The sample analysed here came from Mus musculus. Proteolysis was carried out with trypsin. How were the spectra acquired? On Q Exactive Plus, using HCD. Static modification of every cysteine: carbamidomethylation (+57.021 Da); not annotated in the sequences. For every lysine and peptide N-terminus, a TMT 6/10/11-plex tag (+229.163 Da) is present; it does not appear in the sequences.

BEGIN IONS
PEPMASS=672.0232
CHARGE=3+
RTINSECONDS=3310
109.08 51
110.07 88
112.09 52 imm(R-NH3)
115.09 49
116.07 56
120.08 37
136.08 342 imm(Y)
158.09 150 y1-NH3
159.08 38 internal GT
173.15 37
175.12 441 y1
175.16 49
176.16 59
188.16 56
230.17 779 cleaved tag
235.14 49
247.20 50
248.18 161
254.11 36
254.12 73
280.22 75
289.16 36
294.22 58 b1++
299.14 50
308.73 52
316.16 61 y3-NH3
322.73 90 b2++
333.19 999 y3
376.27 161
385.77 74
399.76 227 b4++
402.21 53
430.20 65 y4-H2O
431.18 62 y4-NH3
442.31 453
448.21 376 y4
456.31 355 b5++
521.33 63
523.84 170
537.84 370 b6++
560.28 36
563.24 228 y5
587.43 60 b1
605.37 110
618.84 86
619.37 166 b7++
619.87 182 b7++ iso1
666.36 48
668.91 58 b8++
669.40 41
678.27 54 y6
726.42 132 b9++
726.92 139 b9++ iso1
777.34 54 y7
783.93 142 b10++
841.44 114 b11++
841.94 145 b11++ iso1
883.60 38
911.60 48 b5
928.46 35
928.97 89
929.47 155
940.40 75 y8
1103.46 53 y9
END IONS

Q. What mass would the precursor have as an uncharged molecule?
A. Applying (m/z − 1.00728) × 3 yields 2013.048 Da.

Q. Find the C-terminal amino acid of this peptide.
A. The residue is arginine (R).

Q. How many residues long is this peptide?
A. 14 residues long.

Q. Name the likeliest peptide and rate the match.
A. KGPGLYYVDDN(deam)GTR
Estimated confidence: secure

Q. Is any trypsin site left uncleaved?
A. 1 altogether: after K1.

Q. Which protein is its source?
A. Proteasome subunit beta type-8 (Psmb8, P28063), residues 179 to 192.

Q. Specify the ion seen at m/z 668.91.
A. It is b8++ at m/z 668.91: the first 8 residues (KGPGLYYV), charge 2+.

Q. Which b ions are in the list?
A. b1, b2, b4, b5, b6, b7, b8, b9, b10 and b11.